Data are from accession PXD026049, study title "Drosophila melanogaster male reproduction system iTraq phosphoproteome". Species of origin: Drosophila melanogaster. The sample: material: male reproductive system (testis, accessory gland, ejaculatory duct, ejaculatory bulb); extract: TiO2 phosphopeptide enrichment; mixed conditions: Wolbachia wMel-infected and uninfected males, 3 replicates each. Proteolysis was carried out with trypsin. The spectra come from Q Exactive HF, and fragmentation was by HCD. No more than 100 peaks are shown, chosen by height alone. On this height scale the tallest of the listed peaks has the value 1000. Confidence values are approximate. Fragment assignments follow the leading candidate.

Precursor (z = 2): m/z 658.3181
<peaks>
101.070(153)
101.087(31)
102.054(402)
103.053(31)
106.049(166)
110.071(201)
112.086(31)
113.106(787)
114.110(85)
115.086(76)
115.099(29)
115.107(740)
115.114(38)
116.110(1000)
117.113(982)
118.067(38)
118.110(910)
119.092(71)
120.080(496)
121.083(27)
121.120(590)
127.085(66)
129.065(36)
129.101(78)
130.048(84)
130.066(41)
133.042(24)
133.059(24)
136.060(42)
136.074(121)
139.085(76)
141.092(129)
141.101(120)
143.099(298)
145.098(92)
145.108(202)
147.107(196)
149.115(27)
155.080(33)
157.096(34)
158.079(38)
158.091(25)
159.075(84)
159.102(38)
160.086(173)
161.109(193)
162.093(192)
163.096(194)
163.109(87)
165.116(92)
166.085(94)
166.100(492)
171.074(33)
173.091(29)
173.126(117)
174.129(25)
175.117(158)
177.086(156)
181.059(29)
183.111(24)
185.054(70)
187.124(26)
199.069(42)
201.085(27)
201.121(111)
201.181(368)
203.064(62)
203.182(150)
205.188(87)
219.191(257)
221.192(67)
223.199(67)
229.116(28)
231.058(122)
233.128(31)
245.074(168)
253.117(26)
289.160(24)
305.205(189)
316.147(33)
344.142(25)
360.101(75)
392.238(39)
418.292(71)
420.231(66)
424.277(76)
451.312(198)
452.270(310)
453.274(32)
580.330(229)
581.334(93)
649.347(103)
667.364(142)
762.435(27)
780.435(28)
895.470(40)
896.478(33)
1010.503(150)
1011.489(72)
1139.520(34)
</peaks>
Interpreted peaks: 116.110 [reporter], 117.113 [reporter], 118.110 [reporter], 113.106 [reporter], 115.107 [reporter], 121.120 [reporter], 102.054 [imm. E], 452.270 [b1], 580.330 [b2], 106.049 [y1], 177.086 [y2], 101.070 [imm. Q], 1010.503 [b6], 667.364 [b3], 649.347 [b3-H2O], 581.334 [b2 13C], 114.110 [reporter], 159.075 [y2-H2O], 424.277 [a1], 895.470 [b5], 115.114 [reporter], 1139.520 [b7], 896.478 [b5 13C], 453.274 [b1 13C], 780.435 [b4], 762.435 [b4-H2O]
Leading candidate: (itraq8)-FQSLDDEAS
Confidence: strong
Other contenders: nothing close
Error: -2.3 ppm | Explained intensity: 50% | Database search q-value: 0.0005 | Precursor neutral mass: 1314.622 Da | Order not fixed by the main ion series: none